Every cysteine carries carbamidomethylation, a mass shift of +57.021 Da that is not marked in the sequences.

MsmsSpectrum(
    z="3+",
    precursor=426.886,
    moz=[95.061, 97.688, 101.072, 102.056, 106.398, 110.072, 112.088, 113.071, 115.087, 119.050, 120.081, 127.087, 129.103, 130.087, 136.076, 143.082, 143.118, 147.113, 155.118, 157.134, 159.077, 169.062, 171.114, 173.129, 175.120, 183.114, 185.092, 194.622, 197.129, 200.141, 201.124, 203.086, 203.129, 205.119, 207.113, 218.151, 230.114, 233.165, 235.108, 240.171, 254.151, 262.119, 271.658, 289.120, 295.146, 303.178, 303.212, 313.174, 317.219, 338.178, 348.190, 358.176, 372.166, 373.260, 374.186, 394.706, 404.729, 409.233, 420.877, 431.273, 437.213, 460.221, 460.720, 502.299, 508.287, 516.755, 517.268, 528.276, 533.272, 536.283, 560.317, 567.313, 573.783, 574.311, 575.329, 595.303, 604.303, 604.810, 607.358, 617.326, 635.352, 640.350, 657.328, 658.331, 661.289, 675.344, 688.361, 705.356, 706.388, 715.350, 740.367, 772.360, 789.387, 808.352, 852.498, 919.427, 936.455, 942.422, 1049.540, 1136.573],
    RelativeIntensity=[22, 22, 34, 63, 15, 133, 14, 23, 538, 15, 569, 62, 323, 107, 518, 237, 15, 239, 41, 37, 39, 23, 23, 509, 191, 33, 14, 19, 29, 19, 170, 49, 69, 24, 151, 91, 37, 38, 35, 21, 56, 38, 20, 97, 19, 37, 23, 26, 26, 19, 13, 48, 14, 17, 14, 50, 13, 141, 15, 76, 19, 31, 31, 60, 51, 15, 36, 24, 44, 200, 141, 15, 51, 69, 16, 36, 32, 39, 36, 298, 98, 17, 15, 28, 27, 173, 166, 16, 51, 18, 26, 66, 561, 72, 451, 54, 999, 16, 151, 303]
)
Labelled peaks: 147.11 -> y1; 303.21 -> y2; 431.27 -> y3; 560.32 -> y4; 675.34 -> y5; 338.18 -> y5(2+); 789.39 -> y6; 936.46 -> y7; 1049.54 -> y8; 1136.57 -> y9; 143.08 -> b2; 230.11 -> b3; 129.10 -> y1-H2O; 130.09 -> y1-NH3; 271.66 -> y4-H2O(2+); 657.33 -> y5-H2O; 772.36 -> y6-NH3; 919.43 -> y7-NH3; 460.22 -> y7-NH3(2+); 516.76 -> y8-NH3(2+); 595.30 -> y10-H2O(2+); 115.09 -> a2; 159.08 -> int. AS; 173.13 -> int. SL-CO; 183.11 -> int. SL-H2O; 201.12 -> int. SL; 262.12 -> int. FN; 348.19 -> int. SLF; 101.07 -> immonium Q; 102.06 -> immonium E; 112.09 -> immonium R-NH3; 120.08 -> immonium F; 460.72 -> y7-NH3(2+) M+1
Proposed peptide: AASLFNDEQRK
P(correct): 0.99
Also possible: none in contention
Intensity explained: 57% | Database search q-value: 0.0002 | Protein match: Aminomethyltransferase (gcvT, A0A7H8UD91) | Location: 156-166 | Measured neutral mass: 1277.636 Da | Stretches of unproven order: none

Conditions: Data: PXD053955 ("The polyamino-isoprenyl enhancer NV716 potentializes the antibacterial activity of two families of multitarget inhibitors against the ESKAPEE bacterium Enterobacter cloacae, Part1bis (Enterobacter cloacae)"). The sample was prepared from Enterobacter cloacae. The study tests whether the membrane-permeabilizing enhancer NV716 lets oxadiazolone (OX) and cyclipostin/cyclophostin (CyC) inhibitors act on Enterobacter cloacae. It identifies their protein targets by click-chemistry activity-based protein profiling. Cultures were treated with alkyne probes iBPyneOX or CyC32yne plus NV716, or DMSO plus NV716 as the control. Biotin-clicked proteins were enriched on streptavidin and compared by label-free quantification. Enzymatic digestion was performed using trypsin. Recorded on Q Exactive Plus. Multiply charged fragments may be listed at their singly charged m/z, since the data were charge-deconvoluted.